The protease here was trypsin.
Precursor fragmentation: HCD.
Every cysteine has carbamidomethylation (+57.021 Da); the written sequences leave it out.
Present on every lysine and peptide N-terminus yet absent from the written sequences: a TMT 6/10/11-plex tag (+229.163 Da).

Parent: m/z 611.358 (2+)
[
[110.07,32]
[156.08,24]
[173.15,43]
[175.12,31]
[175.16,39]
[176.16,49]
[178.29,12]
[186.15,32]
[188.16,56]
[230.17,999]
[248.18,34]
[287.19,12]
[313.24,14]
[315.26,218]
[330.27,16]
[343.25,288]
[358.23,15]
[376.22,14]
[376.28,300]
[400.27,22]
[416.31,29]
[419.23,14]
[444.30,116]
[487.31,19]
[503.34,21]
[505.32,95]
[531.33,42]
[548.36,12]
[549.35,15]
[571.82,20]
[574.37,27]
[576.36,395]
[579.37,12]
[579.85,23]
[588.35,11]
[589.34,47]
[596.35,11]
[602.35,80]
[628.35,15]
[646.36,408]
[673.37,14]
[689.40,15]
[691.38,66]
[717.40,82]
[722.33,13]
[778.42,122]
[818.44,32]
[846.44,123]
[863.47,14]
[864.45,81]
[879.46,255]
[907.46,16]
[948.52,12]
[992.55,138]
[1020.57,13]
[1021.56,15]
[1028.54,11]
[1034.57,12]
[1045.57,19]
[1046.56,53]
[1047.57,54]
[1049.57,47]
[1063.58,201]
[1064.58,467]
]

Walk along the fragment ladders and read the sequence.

With m/z 611.358 and charge 2+, the precursor has a neutral mass of 1220.701 Da.

Stepping through the y ions from the C-terminus, beginning from water plus a proton (19.018):
y1 376.28: +357.26 = K(+229.16)
y2 505.32: +129.04 = E
y3 576.36: +71.04 = A
y4 691.38: +115.02 = D
y5 778.42: +87.04 = S
y6 879.46: +101.04 = T
Gap between the last y ion and the whole peptide (MH+): 342.25 = L/I with the terminal +229.16

b series, read from the N-terminus, beginning at a proton (1.007):
b1 343.25: +342.24 = L/I with the terminal +229.16
b2 444.30: +101.05 = T
b3 531.33: +87.03 = S
b4 646.36: +115.03 = D
b5 717.40: +71.04 = A
b6 846.44: +129.04 = E
From the final b ion to the full peptide (MH+, water subtracted): 357.26 = K(+229.16)

Answer: the peptide is LTSDAEK, with calculated mass 1220.702 Da. The steps do not tell L from I, so the letters chosen there are not shown by the ladders.

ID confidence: firm, 99%
Fragment ions:
ion	m/z
whole tag	230.17
b4	646.36
y3	576.36
y1	376.28
b1	343.25
y6	879.46
a1	315.26
b6	846.44
y5	778.42
b2	444.30
y2	505.32
b5	717.40
precursor-H2O++	602.35
y4	691.38
b3	531.33
a6	818.44
a2	416.31
a3	503.34
y2-H2O	487.31
b4-H2O	628.35
a5	689.40
y4-H2O	673.37